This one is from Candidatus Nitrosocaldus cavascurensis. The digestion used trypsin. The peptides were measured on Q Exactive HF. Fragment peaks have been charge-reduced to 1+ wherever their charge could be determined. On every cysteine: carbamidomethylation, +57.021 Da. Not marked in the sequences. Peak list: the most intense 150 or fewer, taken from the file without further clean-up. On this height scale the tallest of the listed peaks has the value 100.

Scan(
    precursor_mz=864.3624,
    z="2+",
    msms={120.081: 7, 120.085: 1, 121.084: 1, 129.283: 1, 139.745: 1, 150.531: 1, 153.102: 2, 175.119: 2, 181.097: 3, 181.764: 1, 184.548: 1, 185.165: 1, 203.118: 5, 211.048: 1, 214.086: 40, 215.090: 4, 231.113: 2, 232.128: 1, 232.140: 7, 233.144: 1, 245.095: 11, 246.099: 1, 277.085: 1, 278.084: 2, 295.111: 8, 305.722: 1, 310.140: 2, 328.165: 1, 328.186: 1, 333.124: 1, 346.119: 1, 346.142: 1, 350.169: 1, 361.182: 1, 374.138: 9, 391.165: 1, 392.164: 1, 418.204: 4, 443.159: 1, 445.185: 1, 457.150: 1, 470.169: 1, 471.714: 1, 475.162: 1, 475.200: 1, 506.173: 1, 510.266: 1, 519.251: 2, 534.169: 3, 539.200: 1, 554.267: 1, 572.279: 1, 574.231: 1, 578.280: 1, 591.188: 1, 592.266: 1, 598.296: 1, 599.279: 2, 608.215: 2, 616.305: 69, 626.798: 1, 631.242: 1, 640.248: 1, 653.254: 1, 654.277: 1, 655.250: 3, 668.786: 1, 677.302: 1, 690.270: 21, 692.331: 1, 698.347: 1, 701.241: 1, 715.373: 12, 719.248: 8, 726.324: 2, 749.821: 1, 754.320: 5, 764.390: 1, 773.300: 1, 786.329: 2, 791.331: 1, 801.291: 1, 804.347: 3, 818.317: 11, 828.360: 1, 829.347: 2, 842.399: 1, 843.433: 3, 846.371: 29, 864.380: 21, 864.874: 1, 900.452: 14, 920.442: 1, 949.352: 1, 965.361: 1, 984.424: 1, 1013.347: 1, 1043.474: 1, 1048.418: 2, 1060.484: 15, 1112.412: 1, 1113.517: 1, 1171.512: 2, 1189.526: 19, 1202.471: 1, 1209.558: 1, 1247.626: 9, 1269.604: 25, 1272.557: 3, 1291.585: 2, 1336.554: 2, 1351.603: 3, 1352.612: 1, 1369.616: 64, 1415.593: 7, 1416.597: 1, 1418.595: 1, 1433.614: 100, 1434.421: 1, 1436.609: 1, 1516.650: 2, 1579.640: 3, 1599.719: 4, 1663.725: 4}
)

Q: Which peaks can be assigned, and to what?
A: y1 +R = 175.119; y2 +G = 232.140; y3 +E = 361.182; y4 +G = 418.204; y5 +T = 519.251; y6 +P = 616.305; y7 +V = 715.373; y8 +Q = 843.433; y9 +G = 900.452; y10 +C = 1060.484; y11 +E = 1189.526; y12 +M(ox) = 1336.554; y12^2 = 668.786; y13 +P = 1433.614; b2 +FM(ox) = 295.111; b3 +P = 392.164; b4 +M(ox) = 539.200; b8 = 1013.347; b9 +V = 1112.412; y6-18 = 598.296; y6-17 = 599.279; y7-17 = 698.347; y11-18 = 1171.512; y12-64 = 1272.557; y13-64 = 1369.616; y13-18 = 1415.593; y14-64 = 1516.650; b2-64 = 231.113; b3-64 = 328.165; b4-64 = 475.200; b8-64 = 949.352; b9-64 = 1048.418; int M(ox)P = 245.095; int M(ox)E = 277.085; int CGQ = 346.119; int PM(ox)E = 374.138; int CGQV = 445.185; int ECGQ = 475.162; int PM(ox)EC = 534.169; int PM(ox)ECG = 591.188; int PM(ox)ECGQ = 719.248; immonium F = 120.081; immonium F+i = 121.084; y2+i = 233.144; int M(ox)P+i = 246.099; y13-18+i = 1416.597

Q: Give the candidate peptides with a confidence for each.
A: FM(ox)PM(ox)ECGQVPTGEGR (near certain)

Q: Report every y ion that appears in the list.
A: y1, y2, y3, y4, y5, y6, y7, y8, y9, y10, y11, y12 and y13.

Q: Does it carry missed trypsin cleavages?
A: None present.

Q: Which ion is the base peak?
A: The peak at m/z 1433.614 is y13: the last 13 residues (PMECGQVPTGEGR), charge 1+.

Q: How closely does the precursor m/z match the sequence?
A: The deviation from the calculated m/z of 864.3629 is -0.6 ppm.